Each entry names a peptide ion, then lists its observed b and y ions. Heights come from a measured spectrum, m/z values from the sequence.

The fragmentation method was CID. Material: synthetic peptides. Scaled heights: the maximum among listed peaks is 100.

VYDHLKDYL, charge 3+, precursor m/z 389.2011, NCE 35
m=132.102 i=4 y1
m=258.116 i=5 b4^2
m=263.139 i=6 b2
m=295.165 i=2 y2
m=314.658 i=1 b5^2
m=326.189 i=3 y5^2
m=378.706 i=1 b6^2
m=394.719 i=15 y6^2
m=410.192 i=1 y3
m=436.219 i=2 b7^2
m=452.232 i=93 y7^2
m=515.225 i=3 b4
m=533.764 i=100 y8^2
m=538.287 i=6 y4
m=628.309 i=1 b5
m=651.371 i=5 y5
m=756.404 i=1 b6
m=788.430 i=1 y6
m=871.431 i=1 b7
m=903.457 i=1 y7

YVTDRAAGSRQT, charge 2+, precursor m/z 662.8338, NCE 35
m=248.124 i=2 y2
m=263.139 i=4 b2
m=345.680 i=1 y7^2
m=364.187 i=4 b3
m=389.198 i=1 b7^2
m=404.225 i=1 y3
m=423.731 i=100 y8^2
m=461.225 i=1 b9^2
m=479.214 i=1 b4
m=481.244 i=48 y9^2
m=491.257 i=1 y4
m=531.768 i=17 y10^2
m=539.275 i=39 b10^2
m=548.279 i=9 y5
m=603.305 i=32 b11^2
m=619.316 i=9 y6
m=635.315 i=12 b5
m=690.353 i=17 y7
m=706.352 i=2 b6
m=777.389 i=3 b7
m=846.454 i=1 y8
m=921.442 i=2 b9
m=961.481 i=1 y9
m=1062.529 i=1 y10
m=1077.544 i=1 b10

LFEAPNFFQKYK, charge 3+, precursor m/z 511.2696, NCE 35
m=219.639 i=1 y3^2
m=261.160 i=16 b2
m=283.668 i=1 y4^2
m=310.176 i=1 y2
m=357.203 i=1 y5^2
m=390.202 i=2 b3
m=430.737 i=1 y6^2
m=438.271 i=1 y3
m=461.239 i=1 b4
m=487.758 i=1 y7^2
m=536.285 i=8 y8^2
m=558.292 i=1 b5
m=566.330 i=1 y4
m=571.803 i=18 y9^2
m=611.816 i=1 b10^2
m=636.325 i=100 y10^2
m=672.335 i=1 b6
m=709.859 i=35 y11^2
m=713.398 i=1 y5
m=819.404 i=1 b7
m=860.466 i=1 y6
m=974.509 i=1 y7
m=1071.562 i=1 y8
m=1094.531 i=1 b9

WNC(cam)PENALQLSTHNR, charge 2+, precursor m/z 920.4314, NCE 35
m=289.162 i=4 y2
m=301.130 i=6 b2
m=426.221 i=11 y3
m=428.225 i=1 y7^2
m=461.160 i=18 b3
m=520.286 i=2 y9^2
m=527.268 i=26 y4
m=558.213 i=1 b4
m=614.300 i=68 y5
m=641.829 i=2 y11^2
m=687.255 i=3 b5
m=690.355 i=22 y12^2
m=727.385 i=54 y6
m=770.370 i=81 y13^2
m=776.354 i=3 b13^2
m=801.298 i=3 b6
m=827.392 i=26 y14^2
m=855.443 i=61 y7
m=872.336 i=9 b7
m=968.527 i=52 y8
m=985.420 i=6 b8
m=1039.564 i=21 y9
m=1113.478 i=8 b9
m=1153.607 i=24 y10
m=1226.562 i=15 b10
m=1282.650 i=5 y11
m=1313.594 i=4 b11
m=1379.703 i=100 y12
m=1414.642 i=2 b12
m=1539.733 i=7 y13
m=1551.701 i=9 b13
m=1653.776 i=1 y14
m=1665.744 i=3 b14

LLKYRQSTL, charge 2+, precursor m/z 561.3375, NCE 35
m=227.175 i=7 b2
m=233.150 i=4 y2
m=320.182 i=1 y3
m=337.721 i=1 b5^2
m=355.270 i=2 b3
m=384.206 i=3 y6^2
m=401.750 i=2 b6^2
m=445.266 i=5 b7^2
m=448.240 i=100 y4
m=448.253 i=100 y7^2
m=495.790 i=71 b8^2
m=504.795 i=35 y8^2
m=518.334 i=10 b4
m=604.341 i=15 y5
m=674.435 i=5 b5
m=767.405 i=47 y6
m=802.493 i=4 b6
m=889.525 i=3 b7
m=895.500 i=35 y7
m=990.573 i=5 b8
m=1008.584 i=1 y8

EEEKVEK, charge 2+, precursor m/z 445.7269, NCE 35
m=147.113 i=36 y1
m=252.163 i=1 y4^2
m=259.092 i=3 b2
m=276.155 i=10 y2
m=308.153 i=1 b5^2
m=372.674 i=2 b6^2
m=375.224 i=26 y3
m=381.206 i=1 y6^2
m=388.135 i=68 b3
m=503.319 i=25 y4
m=516.230 i=67 b4
m=615.298 i=100 b5
m=632.361 i=2 y5
m=744.341 i=36 b6
m=761.404 i=2 y6

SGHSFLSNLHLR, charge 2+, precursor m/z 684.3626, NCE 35
m=282.120 i=18 b3
m=288.203 i=15 y2
m=315.156 i=5 b6^2
m=369.152 i=20 b4
m=370.214 i=6 y6^2
m=415.693 i=4 b8^2
m=425.262 i=41 y3
m=472.235 i=15 b9^2
m=500.290 i=8 y8^2
m=516.220 i=31 b5
m=538.346 i=32 y4
m=540.765 i=7 b10^2
m=543.806 i=13 y9^2
m=597.307 i=13 b11^2
m=612.336 i=83 y10^2
m=629.304 i=34 b6
m=716.336 i=15 b7
m=739.421 i=74 y6
m=830.379 i=9 b8
m=852.505 i=100 y7
m=943.463 i=20 b9
m=999.573 i=52 y8
m=1080.522 i=24 b10
m=1086.605 i=73 y9
m=1193.606 i=29 b11
m=1223.664 i=1 y10
m=1280.686 i=1 y11

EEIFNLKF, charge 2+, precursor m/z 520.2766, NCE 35
m=166.086 i=70 y1
m=259.092 i=13 b2
m=261.158 i=2 y4^2
m=294.181 i=100 y2
m=334.692 i=1 y5^2
m=372.177 i=7 b3
m=391.234 i=35 y6^2
m=407.265 i=62 y3
m=437.737 i=13 b7^2
m=519.245 i=1 b4
m=633.288 i=2 b5
m=668.377 i=94 y5
m=746.372 i=13 b6
m=781.461 i=37 y6
m=874.467 i=31 b7

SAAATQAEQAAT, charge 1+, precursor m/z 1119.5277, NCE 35
m=519.241 i=2 y5
m=530.257 i=3 b6
m=590.278 i=2 y6
m=601.294 i=6 b7
m=718.337 i=3 y7
m=730.337 i=3 b8
m=819.384 i=5 y8
m=858.395 i=23 b9
m=890.421 i=3 y9
m=929.432 i=73 b10
m=961.458 i=2 y10
m=1000.469 i=100 b11

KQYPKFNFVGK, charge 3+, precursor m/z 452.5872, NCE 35
m=129.084 i=14 b2^2
m=147.113 i=8 y1
m=152.105 i=1 y3^2
m=204.134 i=22 y2
m=225.639 i=1 y4^2
m=257.161 i=3 b2
m=259.142 i=1 b4^2
m=282.661 i=1 y5^2
m=303.203 i=12 y3
m=323.190 i=2 b5^2
m=356.195 i=37 y6^2
m=396.724 i=7 b6^2
m=420.224 i=29 b3
m=420.242 i=29 y7^2
m=450.271 i=4 y4
m=453.745 i=1 b7^2
m=468.769 i=28 y8^2
m=517.277 i=8 b4
m=527.279 i=2 b8^2
m=550.300 i=96 y9^2
m=564.314 i=36 y5
m=576.814 i=4 b9^2
m=605.324 i=51 b10^2
m=614.330 i=100 y10^2
m=645.372 i=15 b5
m=711.382 i=40 y6
m=792.440 i=1 b6
m=839.477 i=4 y7
m=906.483 i=1 b7
m=936.530 i=14 y8
m=1053.552 i=1 b8
m=1099.594 i=1 y9

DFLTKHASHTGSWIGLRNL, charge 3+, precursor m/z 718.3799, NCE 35
m=246.145 i=8 y2
m=258.169 i=3 y4^2
m=263.103 i=14 b2
m=303.168 i=1 b5^2
m=343.221 i=6 y6^2
m=371.698 i=9 b6^2
m=376.187 i=12 b3
m=402.246 i=9 y3
m=407.216 i=4 b7^2
m=436.261 i=6 y7^2
m=477.234 i=14 b4
m=508.288 i=5 y9^2
m=515.330 i=16 y4
m=519.262 i=23 b9^2
m=558.812 i=15 y10^2
m=572.352 i=78 y5
m=598.296 i=31 b11^2
m=605.329 i=29 b5
m=627.341 i=26 y11^2
m=641.812 i=73 b12^2
m=670.857 i=42 y12^2
m=685.436 i=96 y6
m=706.376 i=90 y13^2
m=734.852 i=39 b13^2
m=742.388 i=42 b6
m=774.905 i=53 y14^2
m=791.394 i=79 b14^2
m=813.425 i=15 b7
m=819.905 i=23 b15^2
m=838.953 i=23 y15^2
m=871.515 i=53 y7
m=876.447 i=25 b16^2
m=889.476 i=68 y16^2
m=900.457 i=18 b8
m=946.018 i=46 y17^2
m=954.497 i=100 b17^2
m=958.547 i=15 y8
m=1011.519 i=45 b18^2
m=1015.568 i=36 y9
m=1019.553 i=4 y18^2
m=1037.516 i=13 b9
m=1116.616 i=21 y10
m=1138.564 i=7 b10
m=1195.585 i=2 b11
m=1253.675 i=8 y11
m=1282.617 i=1 b12
m=1340.707 i=3 y12
m=1411.744 i=2 y13
m=1548.803 i=1 y14
m=1751.886 i=1 b16